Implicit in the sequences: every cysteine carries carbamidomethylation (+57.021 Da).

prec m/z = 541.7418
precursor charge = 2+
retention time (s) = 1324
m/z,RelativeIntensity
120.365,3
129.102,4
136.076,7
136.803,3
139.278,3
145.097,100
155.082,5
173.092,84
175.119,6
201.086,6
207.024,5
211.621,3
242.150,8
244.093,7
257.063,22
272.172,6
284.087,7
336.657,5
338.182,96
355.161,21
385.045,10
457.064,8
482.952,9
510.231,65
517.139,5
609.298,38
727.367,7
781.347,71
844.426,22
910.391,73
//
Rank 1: TAEGDVGDYR - 99%
Elemental formula: C44H67N13O19
Calculated monoisotopic mass: 1081.4676 Da
Share of listed intensity explained: 78%
Protein match: GDNF-inducible zinc finger protein 1 (GZF1, Q9H116)
Location: 250-259
Protein's organism: Homo sapiens
Neutral mass: 1081.469 Da
Residues whose order the peaks leave open: T1-A2, G4-D5, G7-D8
Annotation:
| m/z | ion |
|---|---|
| 175.119 | y1 +R |
| 338.182 | y2 +Y |
| 510.231 | y4 +GD |
| 609.298 | y5 +V |
| 781.347 | y7 +GD |
| 910.391 | y8 +E |
| 173.092 | b2 +TA |
| 155.082 | b2-H2O |
| 145.097 | a2 |
| 201.086 | int. AE |
| 136.076 | imm(Y) |

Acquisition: This one is from Homo sapiens. The protease used was trypsin. Fragmentation = HCD.